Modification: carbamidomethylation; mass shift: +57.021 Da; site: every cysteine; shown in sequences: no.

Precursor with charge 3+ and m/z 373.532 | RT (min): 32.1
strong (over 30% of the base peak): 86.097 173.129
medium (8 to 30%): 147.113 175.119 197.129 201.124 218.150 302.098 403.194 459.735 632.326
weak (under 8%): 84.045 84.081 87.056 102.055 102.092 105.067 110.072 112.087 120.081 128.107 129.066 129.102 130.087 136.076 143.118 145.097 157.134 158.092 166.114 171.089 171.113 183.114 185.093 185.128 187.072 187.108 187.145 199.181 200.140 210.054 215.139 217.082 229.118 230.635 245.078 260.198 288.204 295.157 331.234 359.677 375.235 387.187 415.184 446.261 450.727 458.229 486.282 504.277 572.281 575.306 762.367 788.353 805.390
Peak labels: 175.119 y1 +R; 166.114 y2++ +R; 230.635 y3++ +E; 295.157 y4++ +E; 359.677 y5++ +E; 403.194 y6++ +S; 459.735 y7++ +I; 201.124 b2 +SI; 158.092 y1-NH3; 572.281 y4-NH3; 450.727 y7-H2O++; 183.114 b2-H2O; 173.129 a2; 217.082 int SE; 84.045 imm E-H2O; 86.097 imm L/I; 102.055 imm E; 112.087 imm R-NH3
Interpretation: SIISEEERR
Posterior probability: 99%
PTMs: none
Formula: C45H79N15O18
Calculated mass: 1117.5728 Da
Intensity explained: 53%
Backbone bonds with an ion: 7 of 8
Protein's organism: Caenorhabditis elegans
Observed mass: 1117.574 Da
Order not fixed by the main ion series: S1-I2

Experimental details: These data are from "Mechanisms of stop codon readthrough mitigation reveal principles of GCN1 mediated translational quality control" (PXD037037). Species in the dataset: Caenorhabditis elegans and Homo sapiens. Enzyme used for proteolysis: trypsin. Instrument and fragmentation method: Q Exactive HF, HCD.